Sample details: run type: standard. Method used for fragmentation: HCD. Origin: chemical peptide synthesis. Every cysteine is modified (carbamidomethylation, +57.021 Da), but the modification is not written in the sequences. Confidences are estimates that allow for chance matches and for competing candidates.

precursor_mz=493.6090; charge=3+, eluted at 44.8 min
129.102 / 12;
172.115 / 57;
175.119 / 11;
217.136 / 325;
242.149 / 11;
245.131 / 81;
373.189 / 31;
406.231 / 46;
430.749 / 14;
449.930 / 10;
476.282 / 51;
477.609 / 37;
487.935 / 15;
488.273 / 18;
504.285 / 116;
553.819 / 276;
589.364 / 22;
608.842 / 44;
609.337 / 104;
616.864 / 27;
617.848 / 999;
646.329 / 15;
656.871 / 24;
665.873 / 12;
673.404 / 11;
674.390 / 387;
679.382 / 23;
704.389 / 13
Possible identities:
1) MLQVFRDISLTR [near certain, 99%]
Modifications: none | Theoretical neutral mass: 1477.8075 Da | Error: -1.6 ppm | Backbone bonds with an ion: 9 of 11 | Measured neutral mass: 1477.805 Da
Peaks accounted for:
mz,ion
175.12,y1
476.28,y4
589.36,y5
704.39,y6
430.75,y7 2+
504.29,y8 2+
553.82,y9 2+
617.85,y10 2+
674.39,y11 2+
449.93,y11 3+
245.13,b2
373.19,b3
608.84,y10-H2O 2+
609.34,y10-NH3 2+
665.87,y11-NH3 2+
217.14,a2
487.94,precursor-NH3 3+
242.15,LQ internal
488.27,precursor-NH3 3+ isotope